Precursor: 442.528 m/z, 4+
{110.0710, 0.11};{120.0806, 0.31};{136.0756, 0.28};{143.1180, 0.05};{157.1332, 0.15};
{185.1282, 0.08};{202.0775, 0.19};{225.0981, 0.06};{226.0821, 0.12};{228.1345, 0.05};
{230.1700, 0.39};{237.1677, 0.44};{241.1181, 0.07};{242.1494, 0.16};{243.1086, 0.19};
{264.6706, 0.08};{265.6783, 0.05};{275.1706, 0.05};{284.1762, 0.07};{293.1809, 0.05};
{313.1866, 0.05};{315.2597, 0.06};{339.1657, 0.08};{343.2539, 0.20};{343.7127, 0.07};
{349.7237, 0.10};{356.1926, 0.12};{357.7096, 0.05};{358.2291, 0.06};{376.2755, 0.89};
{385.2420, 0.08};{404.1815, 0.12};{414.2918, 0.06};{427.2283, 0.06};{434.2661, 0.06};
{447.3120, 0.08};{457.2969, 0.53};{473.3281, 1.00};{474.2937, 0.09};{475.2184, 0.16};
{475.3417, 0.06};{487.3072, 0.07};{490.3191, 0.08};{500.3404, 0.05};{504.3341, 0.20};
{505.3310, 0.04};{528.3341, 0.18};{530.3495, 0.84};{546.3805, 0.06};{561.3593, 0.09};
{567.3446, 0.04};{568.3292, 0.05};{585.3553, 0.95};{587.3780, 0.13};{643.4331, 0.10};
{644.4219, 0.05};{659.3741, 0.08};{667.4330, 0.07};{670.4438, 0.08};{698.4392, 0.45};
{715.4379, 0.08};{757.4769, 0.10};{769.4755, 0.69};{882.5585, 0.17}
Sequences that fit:
#1 (tmt)-INAGLAIQNLGPK(tmt) - firm, 99%
PTMs: a TMT 6/10/11-plex tag on the N-terminus and a TMT 6/10/11-plex tag on K13 | Molecular formula: C74[13C]8H141N19[15N]2O21 | Matched intensity: 70% | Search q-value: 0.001 | Source protein: Type IX secretion system outer membrane channel protein PorV (porV, A0A411DIV8) | Order taken from the database: none
Interpreted peaks: 376.2755 (y1); 473.3281 (y2); 237.1677 (y2^2); 530.3495 (y3); 265.6783 (y3^2); 643.4331 (y4); 757.4769 (y5); 343.2539 (b1); 457.2969 (b2); 528.3341 (b3); 585.3553 (b4); 698.4392 (b5); 769.4755 (b6); 882.5585 (b7); 567.3446 (b4-18); 568.3292 (b4-17); 315.2597 (a1); 500.3404 (a3); 670.4438 (a5); 157.1332 (int(LA-28)); 185.1282 (int(LA)); 228.1345 (int(NL)); 242.1494 (int(IQ)); 243.1086 (int(QN)); 313.1866 (int(AIQ)); 356.1926 (int(IQN)); 427.2283 (int(AIQN)); 230.1700 (whole tag)

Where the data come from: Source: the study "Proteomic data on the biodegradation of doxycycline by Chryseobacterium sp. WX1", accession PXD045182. The origin of the sample is Chryseobacterium sp. P567. Sample conditions: strain: WX1; material: cells; time: 24 h; medium: doxycycline degradation medium. The protein sample was treated with trypsin for digestion. The fragmentation method was HCD, and the measurements were made on Orbitrap Exploris 480.